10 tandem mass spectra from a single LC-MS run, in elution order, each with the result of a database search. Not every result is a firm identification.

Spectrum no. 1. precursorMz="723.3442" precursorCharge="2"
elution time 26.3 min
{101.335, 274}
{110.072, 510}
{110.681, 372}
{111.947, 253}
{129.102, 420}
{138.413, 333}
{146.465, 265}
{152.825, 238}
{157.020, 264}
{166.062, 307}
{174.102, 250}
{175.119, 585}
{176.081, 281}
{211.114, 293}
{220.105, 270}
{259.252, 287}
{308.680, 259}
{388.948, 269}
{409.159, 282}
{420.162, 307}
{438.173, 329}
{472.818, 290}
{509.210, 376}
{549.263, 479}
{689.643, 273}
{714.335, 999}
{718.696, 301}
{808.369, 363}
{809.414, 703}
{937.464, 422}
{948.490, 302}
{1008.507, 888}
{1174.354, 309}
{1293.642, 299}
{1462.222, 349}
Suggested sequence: EGGGHAQFITGTDR (good, 90%)
Modifications: none; Bond coverage: 5 of 13; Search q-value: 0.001; Measured neutral mass: 1444.674 Da
Peak assignments:
{101.335, 274} (unknown)
{110.072, 510} (imm. H)
{110.681, 372} (unknown)
{111.947, 253} (unknown)
{129.102, 420} (unknown)
{138.413, 333} (unknown)
{146.465, 265} (unknown)
{152.825, 238} (unknown)
{157.020, 264} (unknown)
{166.062, 307} (unknown)
{174.102, 250} (unknown)
{175.119, 585} (y1+)
{176.081, 281} (unknown)
{211.114, 293} (unknown)
{220.105, 270} (unknown)
{259.252, 287} (unknown)
{308.680, 259} (unknown)
{388.948, 269} (unknown)
{409.159, 282} (unknown)
{420.162, 307} (b5-H2O+)
{438.173, 329} (b5+)
{472.818, 290} (unknown)
{509.210, 376} (b6+)
{549.263, 479} (y5+)
{689.643, 273} (unknown)
{714.335, 999} (parent-H2O++)
{718.696, 301} (unknown)
{808.369, 363} (unknown)
{809.414, 703} (y7+)
{937.464, 422} (unknown)
{948.490, 302} (unknown)
{1008.507, 888} (y9+)
{1174.354, 309} (unknown)
{1293.642, 299} (unknown)
{1462.222, 349} (unknown)

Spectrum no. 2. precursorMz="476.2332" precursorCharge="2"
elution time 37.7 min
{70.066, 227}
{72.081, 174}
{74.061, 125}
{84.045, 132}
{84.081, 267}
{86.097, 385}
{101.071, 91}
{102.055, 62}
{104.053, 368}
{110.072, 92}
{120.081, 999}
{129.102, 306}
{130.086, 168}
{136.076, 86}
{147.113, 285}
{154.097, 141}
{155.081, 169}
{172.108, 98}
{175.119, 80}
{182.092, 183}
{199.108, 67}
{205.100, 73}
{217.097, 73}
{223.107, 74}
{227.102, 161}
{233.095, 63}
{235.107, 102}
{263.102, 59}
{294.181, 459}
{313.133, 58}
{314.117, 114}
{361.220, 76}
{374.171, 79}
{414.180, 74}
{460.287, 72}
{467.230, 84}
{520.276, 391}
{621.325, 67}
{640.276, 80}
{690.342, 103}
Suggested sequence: QAMTPEFK (firm, 99%)
Modifications: none; Bond coverage: 4 of 7; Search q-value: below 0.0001; Measured neutral mass: 950.452 Da
Peak assignments:
{70.066, 227} (imm. P)
{72.081, 174} (unknown)
{74.061, 125} (imm. T)
{84.045, 132} (imm. E-H2O)
{84.081, 267} (imm. K-NH3)
{86.097, 385} (unknown)
{101.071, 91} (a1+)
{102.055, 62} (imm. E)
{104.053, 368} (imm. M)
{110.072, 92} (unknown)
{120.081, 999} (imm. F)
{129.102, 306} (y1-H2O+)
{130.086, 168} (y1-NH3+)
{136.076, 86} (unknown)
{147.113, 285} (y1+)
{154.097, 141} (unknown)
{155.081, 169} (unknown)
{172.108, 98} (a2+)
{175.119, 80} (unknown)
{182.092, 183} (b2-H2O+)
{199.108, 67} (internal TP)
{205.100, 73} (internal MT-CO)
{217.097, 73} (unknown)
{223.107, 74} (unknown)
{227.102, 161} (internal PE)
{233.095, 63} (internal MT)
{235.107, 102} (unknown)
{263.102, 59} (unknown)
{294.181, 459} (y2+)
{313.133, 58} (b3-H2O+)
{314.117, 114} (b3-NH3+)
{361.220, 76} (unknown)
{374.171, 79} (internal PEF)
{414.180, 74} (b4-H2O+)
{460.287, 72} (unknown)
{467.230, 84} (parent-H2O++)
{520.276, 391} (y4+)
{621.325, 67} (y5+)
{640.276, 80} (b6-H2O+)
{690.342, 103} (unknown)

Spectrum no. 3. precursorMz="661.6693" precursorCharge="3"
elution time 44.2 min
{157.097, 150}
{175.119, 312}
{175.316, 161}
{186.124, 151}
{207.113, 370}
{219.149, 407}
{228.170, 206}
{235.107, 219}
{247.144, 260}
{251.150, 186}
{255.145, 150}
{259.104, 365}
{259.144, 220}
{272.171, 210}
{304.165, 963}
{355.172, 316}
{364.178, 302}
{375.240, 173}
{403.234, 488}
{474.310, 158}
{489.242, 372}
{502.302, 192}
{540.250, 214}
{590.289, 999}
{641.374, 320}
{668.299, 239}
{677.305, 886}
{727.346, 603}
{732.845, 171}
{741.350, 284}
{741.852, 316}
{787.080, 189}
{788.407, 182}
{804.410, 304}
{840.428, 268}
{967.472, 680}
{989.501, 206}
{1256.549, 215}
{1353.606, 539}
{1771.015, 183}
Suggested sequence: GVFVVKPGDEDIHTANER (firm, 98%)
Modifications: none; Bond coverage: 11 of 17; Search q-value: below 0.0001; Measured neutral mass: 1981.986 Da
Peak assignments:
{157.097, 150} (b2+)
{175.119, 312} (y1+)
{175.316, 161} (unknown)
{186.124, 151} (unknown)
{207.113, 370} (unknown)
{219.149, 407} (internal VF-CO)
{228.170, 206} (internal VK)
{235.107, 219} (unknown)
{247.144, 260} (internal VF)
{251.150, 186} (internal IH)
{255.145, 150} (unknown)
{259.104, 365} (unknown)
{259.144, 220} (unknown)
{272.171, 210} (unknown)
{304.165, 963} (b3+)
{355.172, 316} (y6-H2O++)
{364.178, 302} (y6++)
{375.240, 173} (a4+)
{403.234, 488} (b4+)
{474.310, 158} (a5+)
{489.242, 372} (y4+)
{502.302, 192} (b5+)
{540.250, 214} (unknown)
{590.289, 999} (y5+)
{641.374, 320} (unknown)
{668.299, 239} (y12-H2O++)
{677.305, 886} (y12++)
{727.346, 603} (y6+)
{732.845, 171} (y13-NH3++)
{741.350, 284} (y13++)
{741.852, 316} (y13++ isotope)
{787.080, 189} (unknown)
{788.407, 182} (unknown)
{804.410, 304} (unknown)
{840.428, 268} (y7+)
{967.472, 680} (unknown)
{989.501, 206} (unknown)
{1256.549, 215} (y11+)
{1353.606, 539} (y12+)
{1771.015, 183} (unknown)

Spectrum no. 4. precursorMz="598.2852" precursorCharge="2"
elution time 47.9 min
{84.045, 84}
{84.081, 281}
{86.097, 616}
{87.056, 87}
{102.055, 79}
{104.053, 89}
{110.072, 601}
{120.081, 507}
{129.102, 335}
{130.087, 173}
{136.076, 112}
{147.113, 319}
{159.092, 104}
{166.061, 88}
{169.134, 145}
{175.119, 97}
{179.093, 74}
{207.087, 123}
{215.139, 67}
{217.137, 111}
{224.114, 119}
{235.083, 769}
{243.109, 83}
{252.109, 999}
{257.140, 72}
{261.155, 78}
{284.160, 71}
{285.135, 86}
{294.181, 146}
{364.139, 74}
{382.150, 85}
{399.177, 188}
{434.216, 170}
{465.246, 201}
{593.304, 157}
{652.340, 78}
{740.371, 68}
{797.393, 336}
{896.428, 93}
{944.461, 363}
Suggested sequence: unknown
Measured neutral mass: 1194.556 Da

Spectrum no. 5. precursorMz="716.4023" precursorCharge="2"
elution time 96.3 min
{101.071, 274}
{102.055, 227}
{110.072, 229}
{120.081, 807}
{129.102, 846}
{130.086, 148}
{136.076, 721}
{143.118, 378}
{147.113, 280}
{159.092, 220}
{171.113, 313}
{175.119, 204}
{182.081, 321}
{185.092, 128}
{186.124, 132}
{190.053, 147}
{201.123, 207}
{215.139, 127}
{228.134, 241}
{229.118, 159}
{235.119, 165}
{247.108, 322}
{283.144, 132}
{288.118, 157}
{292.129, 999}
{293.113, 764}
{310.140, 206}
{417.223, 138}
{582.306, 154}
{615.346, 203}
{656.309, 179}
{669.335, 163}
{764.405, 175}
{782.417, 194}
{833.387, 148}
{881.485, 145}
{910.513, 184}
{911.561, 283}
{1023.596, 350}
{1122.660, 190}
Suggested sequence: LKPHSLFSLVQY (good, 90%)
Modifications: none; Bond coverage: 4 of 11; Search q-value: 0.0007; Measured neutral mass: 1430.790 Da
Peak assignments:
{101.071, 274} (imm. Q)
{102.055, 227} (unknown)
{110.072, 229} (imm. H)
{120.081, 807} (imm. F)
{129.102, 846} (unknown)
{130.086, 148} (unknown)
{136.076, 721} (imm. Y)
{143.118, 378} (unknown)
{147.113, 280} (unknown)
{159.092, 220} (unknown)
{171.113, 313} (unknown)
{175.119, 204} (unknown)
{182.081, 321} (y1+)
{185.092, 128} (unknown)
{186.124, 132} (unknown)
{190.053, 147} (unknown)
{201.123, 207} (unknown)
{215.139, 127} (unknown)
{228.134, 241} (unknown)
{229.118, 159} (unknown)
{235.119, 165} (unknown)
{247.108, 322} (unknown)
{283.144, 132} (unknown)
{288.118, 157} (unknown)
{292.129, 999} (y2-H2O+)
{293.113, 764} (y2-NH3+)
{310.140, 206} (y2+)
{417.223, 138} (unknown)
{582.306, 154} (internal PHSLF)
{615.346, 203} (unknown)
{656.309, 179} (unknown)
{669.335, 163} (internal PHSLFS)
{764.405, 175} (unknown)
{782.417, 194} (unknown)
{833.387, 148} (unknown)
{881.485, 145} (unknown)
{910.513, 184} (b8+)
{911.561, 283} (unknown)
{1023.596, 350} (b9+)
{1122.660, 190} (b10+)

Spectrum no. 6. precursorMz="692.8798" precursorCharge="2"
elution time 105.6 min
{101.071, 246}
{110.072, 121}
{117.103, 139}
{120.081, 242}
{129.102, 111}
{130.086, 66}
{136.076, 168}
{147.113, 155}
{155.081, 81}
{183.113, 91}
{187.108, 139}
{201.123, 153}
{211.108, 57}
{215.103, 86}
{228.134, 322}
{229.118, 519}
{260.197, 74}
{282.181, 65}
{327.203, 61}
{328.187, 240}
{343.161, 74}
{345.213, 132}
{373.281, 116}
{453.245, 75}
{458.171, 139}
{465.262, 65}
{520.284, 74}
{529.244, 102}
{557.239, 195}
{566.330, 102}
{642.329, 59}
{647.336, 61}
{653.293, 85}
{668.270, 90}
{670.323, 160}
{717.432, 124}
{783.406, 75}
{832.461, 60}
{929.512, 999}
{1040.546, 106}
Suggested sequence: LDVQPDMNVLLK (firm, 99%)
Modifications: none; Bond coverage: 8 of 11; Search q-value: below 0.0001; Measured neutral mass: 1383.745 Da
Peak assignments:
{101.071, 246} (imm. Q)
{110.072, 121} (unknown)
{117.103, 139} (unknown)
{120.081, 242} (unknown)
{129.102, 111} (y1-H2O+)
{130.086, 66} (y1-NH3+)
{136.076, 168} (unknown)
{147.113, 155} (y1+)
{155.081, 81} (unknown)
{183.113, 91} (unknown)
{187.108, 139} (internal DV-CO)
{201.123, 153} (a2+)
{211.108, 57} (b2-H2O+)
{215.103, 86} (internal DV)
{228.134, 322} (internal VQ)
{229.118, 519} (b2+)
{260.197, 74} (y2+)
{282.181, 65} (unknown)
{327.203, 61} (internal NVL)
{328.187, 240} (b3+)
{343.161, 74} (internal DVQ)
{345.213, 132} (unknown)
{373.281, 116} (y3+)
{453.245, 75} (unknown)
{458.171, 139} (internal PDMN)
{465.262, 65} (y8++)
{520.284, 74} (y9-H2O++)
{529.244, 102} (unknown)
{557.239, 195} (internal PDMNV)
{566.330, 102} (unknown)
{642.329, 59} (unknown)
{647.336, 61} (unknown)
{653.293, 85} (unknown)
{668.270, 90} (unknown)
{670.323, 160} (internal PDMNVL)
{717.432, 124} (y6+)
{783.406, 75} (unknown)
{832.461, 60} (y7+)
{929.512, 999} (y8+)
{1040.546, 106} (y9-NH3+)

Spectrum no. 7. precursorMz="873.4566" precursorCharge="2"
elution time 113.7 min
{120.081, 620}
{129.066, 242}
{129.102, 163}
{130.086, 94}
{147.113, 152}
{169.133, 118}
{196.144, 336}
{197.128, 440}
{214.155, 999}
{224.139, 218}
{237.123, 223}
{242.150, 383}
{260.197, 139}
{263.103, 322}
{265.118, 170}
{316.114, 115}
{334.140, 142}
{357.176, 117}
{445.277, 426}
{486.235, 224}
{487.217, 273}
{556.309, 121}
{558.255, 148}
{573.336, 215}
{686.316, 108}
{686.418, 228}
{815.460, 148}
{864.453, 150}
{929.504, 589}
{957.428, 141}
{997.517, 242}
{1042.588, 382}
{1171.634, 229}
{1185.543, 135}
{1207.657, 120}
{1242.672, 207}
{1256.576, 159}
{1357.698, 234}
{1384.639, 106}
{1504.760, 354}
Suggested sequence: QIFDAEINELQGQIK (firm, 99%)
Modifications: none; Bond coverage: 12 of 14; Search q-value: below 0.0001; Measured neutral mass: 1744.899 Da
Peak assignments:
{120.081, 620} (imm. F)
{129.066, 242} (unknown)
{129.102, 163} (y1-H2O+)
{130.086, 94} (y1-NH3+)
{147.113, 152} (y1+)
{169.133, 118} (unknown)
{196.144, 336} (unknown)
{197.128, 440} (unknown)
{214.155, 999} (a2+)
{224.139, 218} (b2-H2O+)
{237.123, 223} (unknown)
{242.150, 383} (b2+)
{260.197, 139} (y2+)
{263.103, 322} (internal FD)
{265.118, 170} (unknown)
{316.114, 115} (internal DAE)
{334.140, 142} (internal FDA)
{357.176, 117} (internal EIN)
{445.277, 426} (y4+)
{486.235, 224} (b4-H2O+)
{487.217, 273} (b4-NH3+)
{556.309, 121} (y5-NH3+)
{558.255, 148} (b5-NH3+)
{573.336, 215} (y5+)
{686.316, 108} (b6-H2O+)
{686.418, 228} (y6+)
{815.460, 148} (y7+)
{864.453, 150} (parent-H2O++)
{929.504, 589} (y8+)
{957.428, 141} (unknown)
{997.517, 242} (unknown)
{1042.588, 382} (y9+)
{1171.634, 229} (y10+)
{1185.543, 135} (unknown)
{1207.657, 120} (unknown)
{1242.672, 207} (y11+)
{1256.576, 159} (unknown)
{1357.698, 234} (y12+)
{1384.639, 106} (unknown)
{1504.760, 354} (y13+)
Probable second peptide in the scan: TYVQADIYDEFVER (2+), giving b2+ 265.118, y7+ 957.428, y9+ 1185.543, y10+ 1256.576, y11+ 1384.639

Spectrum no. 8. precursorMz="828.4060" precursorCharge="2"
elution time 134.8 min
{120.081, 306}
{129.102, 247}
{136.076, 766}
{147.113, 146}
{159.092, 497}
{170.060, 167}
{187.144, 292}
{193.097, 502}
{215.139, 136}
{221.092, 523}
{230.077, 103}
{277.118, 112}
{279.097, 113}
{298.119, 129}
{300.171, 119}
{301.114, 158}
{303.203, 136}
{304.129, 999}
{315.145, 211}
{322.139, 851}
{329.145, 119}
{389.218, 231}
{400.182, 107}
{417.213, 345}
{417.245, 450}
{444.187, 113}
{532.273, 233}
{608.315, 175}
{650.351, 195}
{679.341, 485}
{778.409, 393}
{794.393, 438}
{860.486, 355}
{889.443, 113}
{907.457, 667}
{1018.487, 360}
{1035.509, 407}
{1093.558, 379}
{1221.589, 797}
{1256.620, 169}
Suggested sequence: GYTIWQEVFDNGVK (firm, 99%)
Modifications: none; Bond coverage: 11 of 13; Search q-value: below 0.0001; Measured neutral mass: 1654.797 Da
Peak assignments:
{120.081, 306} (imm. F)
{129.102, 247} (y1-H2O+)
{136.076, 766} (imm. Y)
{147.113, 146} (y1+)
{159.092, 497} (imm. W)
{170.060, 167} (unknown)
{187.144, 292} (internal TI-CO)
{193.097, 502} (a2+)
{215.139, 136} (internal TI)
{221.092, 523} (b2+)
{230.077, 103} (internal DN)
{277.118, 112} (unknown)
{279.097, 113} (unknown)
{298.119, 129} (unknown)
{300.171, 119} (internal IW)
{301.114, 158} (unknown)
{303.203, 136} (y3+)
{304.129, 999} (b3-H2O+)
{315.145, 211} (internal WQ)
{322.139, 851} (b3+)
{329.145, 119} (unknown)
{389.218, 231} (unknown)
{400.182, 107} (unknown)
{417.213, 345} (b4-H2O+)
{417.245, 450} (y4+)
{444.187, 113} (internal WQE)
{532.273, 233} (y5+)
{608.315, 175} (unknown)
{650.351, 195} (unknown)
{679.341, 485} (y6+)
{778.409, 393} (y7+)
{794.393, 438} (unknown)
{860.486, 355} (unknown)
{889.443, 113} (y8-H2O+)
{907.457, 667} (y8+)
{1018.487, 360} (y9-NH3+)
{1035.509, 407} (y9+)
{1093.558, 379} (unknown)
{1221.589, 797} (y10+)
{1256.620, 169} (unknown)

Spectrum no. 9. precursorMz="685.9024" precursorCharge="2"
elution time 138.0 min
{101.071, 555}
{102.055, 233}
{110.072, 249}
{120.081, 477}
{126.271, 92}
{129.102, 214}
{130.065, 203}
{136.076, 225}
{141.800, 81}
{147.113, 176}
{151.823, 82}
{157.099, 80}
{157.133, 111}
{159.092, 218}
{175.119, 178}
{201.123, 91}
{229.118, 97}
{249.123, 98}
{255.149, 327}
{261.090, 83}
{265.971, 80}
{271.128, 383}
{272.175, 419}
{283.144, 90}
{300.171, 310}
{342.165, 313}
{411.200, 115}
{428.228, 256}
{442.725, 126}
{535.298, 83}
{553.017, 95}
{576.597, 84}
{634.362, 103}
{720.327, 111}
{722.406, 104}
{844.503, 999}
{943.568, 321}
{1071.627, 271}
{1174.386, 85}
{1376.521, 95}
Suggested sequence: WLQVPLVFNVR (firm, 99%)
Modifications: none; Bond coverage: 6 of 10; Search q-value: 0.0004; Measured neutral mass: 1369.790 Da
Peak assignments:
{101.071, 555} (imm. Q)
{102.055, 233} (unknown)
{110.072, 249} (unknown)
{120.081, 477} (imm. F)
{126.271, 92} (unknown)
{129.102, 214} (unknown)
{130.065, 203} (unknown)
{136.076, 225} (unknown)
{141.800, 81} (unknown)
{147.113, 176} (unknown)
{151.823, 82} (unknown)
{157.099, 80} (unknown)
{157.133, 111} (unknown)
{159.092, 218} (imm. W)
{175.119, 178} (y1+)
{201.123, 91} (unknown)
{229.118, 97} (unknown)
{249.123, 98} (unknown)
{255.149, 327} (unknown)
{261.090, 83} (unknown)
{265.971, 80} (unknown)
{271.128, 383} (unknown)
{272.175, 419} (a2+)
{283.144, 90} (unknown)
{300.171, 310} (b2+)
{342.165, 313} (unknown)
{411.200, 115} (b3-NH3+)
{428.228, 256} (b3+)
{442.725, 126} (unknown)
{535.298, 83} (y4+)
{553.017, 95} (unknown)
{576.597, 84} (unknown)
{634.362, 103} (y5+)
{720.327, 111} (unknown)
{722.406, 104} (unknown)
{844.503, 999} (y7+)
{943.568, 321} (y8+)
{1071.627, 271} (y9+)
{1174.386, 85} (unknown)
{1376.521, 95} (unknown)

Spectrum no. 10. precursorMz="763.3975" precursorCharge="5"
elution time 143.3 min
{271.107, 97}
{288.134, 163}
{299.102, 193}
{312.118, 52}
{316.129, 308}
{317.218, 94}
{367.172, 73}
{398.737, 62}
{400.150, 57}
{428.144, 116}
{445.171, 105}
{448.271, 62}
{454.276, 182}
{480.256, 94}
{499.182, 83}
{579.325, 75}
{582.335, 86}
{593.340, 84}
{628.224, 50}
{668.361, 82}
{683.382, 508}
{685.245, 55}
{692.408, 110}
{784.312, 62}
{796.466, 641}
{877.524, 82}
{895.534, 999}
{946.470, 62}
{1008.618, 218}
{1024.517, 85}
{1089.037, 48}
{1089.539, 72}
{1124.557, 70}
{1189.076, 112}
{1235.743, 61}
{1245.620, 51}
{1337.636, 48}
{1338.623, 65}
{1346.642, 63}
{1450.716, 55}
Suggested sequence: WEEAEGVLQEALDKDSSHPETLINLIVLTQHLGK (good, 90%)
Modifications: none; Bond coverage: 11 of 33; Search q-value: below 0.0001; Measured neutral mass: 3811.951 Da
Peak assignments:
{271.107, 97} (unknown)
{288.134, 163} (a2+)
{299.102, 193} (unknown)
{312.118, 52} (unknown)
{316.129, 308} (b2+)
{317.218, 94} (y3+)
{367.172, 73} (internal TQH)
{398.737, 62} (y7++)
{400.150, 57} (unknown)
{428.144, 116} (unknown)
{445.171, 105} (b3+)
{448.271, 62} (y8++)
{454.276, 182} (y4+)
{480.256, 94} (internal LTQH)
{499.182, 83} (unknown)
{579.325, 75} (unknown)
{582.335, 86} (y5+)
{593.340, 84} (unknown)
{628.224, 50} (unknown)
{668.361, 82} (internal PETLIN)
{683.382, 508} (y6+)
{685.245, 55} (unknown)
{692.408, 110} (unknown)
{784.312, 62} (unknown)
{796.466, 641} (y7+)
{877.524, 82} (y8-H2O+)
{895.534, 999} (y8+)
{946.470, 62} (unknown)
{1008.618, 218} (y9+)
{1024.517, 85} (unknown)
{1089.037, 48} (unknown)
{1089.539, 72} (unknown)
{1124.557, 70} (unknown)
{1189.076, 112} (unknown)
{1235.743, 61} (y11+)
{1245.620, 51} (unknown)
{1337.636, 48} (b12-H2O+)
{1338.623, 65} (b12-NH3+)
{1346.642, 63} (b24++)
{1450.716, 55} (b26-H2O++)

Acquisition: Species of origin: Dicentrarchus labrax. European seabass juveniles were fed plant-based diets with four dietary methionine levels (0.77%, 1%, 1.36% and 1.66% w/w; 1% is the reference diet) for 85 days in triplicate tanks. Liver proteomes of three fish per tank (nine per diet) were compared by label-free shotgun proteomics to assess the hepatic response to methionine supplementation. Sample conditions: material: liver; time: 85 days of feeding. The proteins had been digested by trypsin. Run on Q Exactive.